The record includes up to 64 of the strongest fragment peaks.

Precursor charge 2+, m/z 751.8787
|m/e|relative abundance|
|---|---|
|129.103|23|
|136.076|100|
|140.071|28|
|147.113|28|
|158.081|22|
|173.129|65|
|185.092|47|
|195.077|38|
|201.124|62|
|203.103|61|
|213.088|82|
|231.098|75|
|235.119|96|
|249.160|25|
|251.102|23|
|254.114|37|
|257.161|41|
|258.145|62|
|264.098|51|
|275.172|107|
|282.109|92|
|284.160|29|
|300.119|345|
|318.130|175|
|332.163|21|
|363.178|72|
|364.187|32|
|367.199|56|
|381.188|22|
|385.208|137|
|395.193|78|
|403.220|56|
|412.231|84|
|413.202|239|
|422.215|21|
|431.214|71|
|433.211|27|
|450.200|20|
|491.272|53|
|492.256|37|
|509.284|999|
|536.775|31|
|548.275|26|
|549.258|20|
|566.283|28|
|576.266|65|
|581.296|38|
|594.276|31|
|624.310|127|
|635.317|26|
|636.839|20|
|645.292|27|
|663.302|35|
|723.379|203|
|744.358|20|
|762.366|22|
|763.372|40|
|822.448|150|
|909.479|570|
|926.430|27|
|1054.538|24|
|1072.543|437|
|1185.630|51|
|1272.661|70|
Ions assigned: 147.113: y1; 275.172: y2; 412.231: y3; 509.284: y4; 624.310: y5; 723.379: y6; 822.448: y7; 909.479: y8; 1072.543: y9; 536.775: y9(2+); 1185.630: y10; 1272.661: y11; 636.839: y11(2+); 231.098: b2; 318.130: b3; 431.214: b4; 594.276: b5; 129.103: y1-H2O; 257.161: y2-H2O; 258.145: y2-NH3; 491.272: y4-H2O; 492.256: y4-NH3; 1054.538: y9-H2O; 213.088: b2-H2O; 300.119: b3-H2O; 413.202: b4-H2O; 576.266: b5-H2O; 663.302: b6-H2O; 762.366: b7-H2O; 203.103: a2; 403.220: a4; 566.283: a5; 173.129: internal SL-CO; 201.124: internal SL; 235.119: internal PH; 251.102: internal YS; 363.178: internal PHQ; 364.187: internal SLY; 136.076: immonium Y
Ranked matches: {"ETSLYSVVDPHQK": "firm"}
Mods: none
Elemental formula: C66H103N17O23
Precursor error: +1.0 ppm
Share of listed intensity explained: 83%
Cleavages seen: 11 of 12
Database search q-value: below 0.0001
Protein match: Inositol 2-dehydrogenase (iolG, A0A6L9JH77)
Residues: 25-37
Organism: Photorhabdus laumondii
Precursor neutral mass: 1501.743 Da
Order not shown by the fragments: E1-T2

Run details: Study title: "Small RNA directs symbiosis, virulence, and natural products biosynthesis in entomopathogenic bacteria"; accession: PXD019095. Derived from Photorhabdus laumondii. The protein sample was treated with trypsin for digestion. Spectra were acquired on Q Exactive.